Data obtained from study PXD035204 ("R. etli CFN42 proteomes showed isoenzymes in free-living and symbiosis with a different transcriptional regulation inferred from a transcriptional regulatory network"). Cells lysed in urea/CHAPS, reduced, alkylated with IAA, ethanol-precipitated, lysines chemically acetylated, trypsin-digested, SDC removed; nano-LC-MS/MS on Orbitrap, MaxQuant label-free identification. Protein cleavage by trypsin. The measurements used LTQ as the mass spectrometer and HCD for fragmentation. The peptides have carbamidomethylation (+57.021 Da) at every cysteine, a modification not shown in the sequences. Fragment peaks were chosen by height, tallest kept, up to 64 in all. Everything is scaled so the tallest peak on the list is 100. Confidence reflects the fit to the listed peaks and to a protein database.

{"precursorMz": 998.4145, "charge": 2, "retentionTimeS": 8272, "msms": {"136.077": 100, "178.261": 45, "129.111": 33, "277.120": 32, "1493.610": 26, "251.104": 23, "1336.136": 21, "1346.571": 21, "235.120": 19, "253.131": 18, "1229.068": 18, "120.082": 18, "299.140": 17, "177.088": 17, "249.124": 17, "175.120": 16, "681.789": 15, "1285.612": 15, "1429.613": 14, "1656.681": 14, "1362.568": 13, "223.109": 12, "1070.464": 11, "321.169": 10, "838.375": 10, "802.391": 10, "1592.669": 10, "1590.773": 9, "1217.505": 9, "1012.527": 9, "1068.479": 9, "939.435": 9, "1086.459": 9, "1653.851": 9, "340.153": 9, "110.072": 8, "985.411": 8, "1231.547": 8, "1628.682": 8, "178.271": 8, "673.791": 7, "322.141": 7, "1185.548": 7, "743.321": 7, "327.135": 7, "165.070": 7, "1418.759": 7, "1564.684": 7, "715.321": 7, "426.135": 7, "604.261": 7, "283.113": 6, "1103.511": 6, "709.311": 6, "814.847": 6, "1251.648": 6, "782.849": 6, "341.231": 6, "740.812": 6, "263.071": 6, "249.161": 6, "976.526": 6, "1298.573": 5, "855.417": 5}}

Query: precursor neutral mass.
1994.814 Da, obtained as 2 × (m/z − 1.00728).

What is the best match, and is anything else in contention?
FEMTPHPVEYDM[Oxidation]YYSA, probability 99%

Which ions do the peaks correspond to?
110.072 is imm. H | 120.082 is imm. F | 136.077 is imm. Y | 177.088 is y2 | 249.124 is a2 | 277.120 is b2 | 322.141 is y3-H2O | 340.153 is y3 | 426.135 is int(YDM[Oxidation]) | 604.261 is int(PVEYD) | 673.791 is b11++ | 715.321 is a6 | 743.321 is b6 | 939.435 is b8 | 1068.479 is b9 | 1231.547 is b10 | 1346.571 is b11 | 1429.613 is b12-CH4SO | 1493.610 is b12 | 1592.669 is b13-CH4SO | 1628.682 is a13 | 1656.681 is b13

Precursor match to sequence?
The m/z calculates to 998.4106, so the error is +3.9 ppm.

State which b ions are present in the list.
b2, b6, b8, b9, b10, b11, b12 and b13.

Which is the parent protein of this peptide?
Glutamine synthetase (glnA2, Q2K8F0), residues 454 to 469.

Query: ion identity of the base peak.
m/z: 136.077 | Ion: imm. Y | Description: the immonium ion of tyrosine